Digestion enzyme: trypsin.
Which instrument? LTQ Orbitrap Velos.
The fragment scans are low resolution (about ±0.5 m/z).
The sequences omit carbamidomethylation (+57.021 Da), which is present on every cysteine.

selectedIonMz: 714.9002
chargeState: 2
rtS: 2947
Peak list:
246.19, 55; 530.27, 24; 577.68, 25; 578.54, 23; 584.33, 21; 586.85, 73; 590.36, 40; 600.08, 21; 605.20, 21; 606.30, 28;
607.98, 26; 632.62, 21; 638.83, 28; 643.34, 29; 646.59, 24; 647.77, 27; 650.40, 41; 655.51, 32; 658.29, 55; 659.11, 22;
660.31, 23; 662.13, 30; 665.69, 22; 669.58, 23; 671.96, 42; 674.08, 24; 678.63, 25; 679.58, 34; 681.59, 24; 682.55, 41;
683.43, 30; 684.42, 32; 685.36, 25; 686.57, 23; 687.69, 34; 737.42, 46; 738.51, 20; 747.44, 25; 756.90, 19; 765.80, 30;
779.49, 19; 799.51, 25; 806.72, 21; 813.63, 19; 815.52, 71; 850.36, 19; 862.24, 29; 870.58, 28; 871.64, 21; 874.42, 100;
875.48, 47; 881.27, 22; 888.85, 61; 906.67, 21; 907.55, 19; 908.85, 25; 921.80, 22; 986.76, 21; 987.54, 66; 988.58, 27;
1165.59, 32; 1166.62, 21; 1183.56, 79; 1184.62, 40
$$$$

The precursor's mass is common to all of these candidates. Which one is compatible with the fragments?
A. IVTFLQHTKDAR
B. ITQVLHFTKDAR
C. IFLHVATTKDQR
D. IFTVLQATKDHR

B fits best. A count of matched b and y ions gives 4 for A, 8 for B, 4 for C and 3 for D.

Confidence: 99%
Peak labels:
m/z 874.42: y7
m/z 1183.56: b10
m/z 987.54: y8
m/z 658.29: y11++
m/z 246.19: y2
m/z 875.48: y7 isotope
m/z 737.42: y6
m/z 1184.62: b10 isotope
m/z 590.36: y5
m/z 988.58: y8 isotope
m/z 607.98: y10++
m/z 738.51: y6 isotope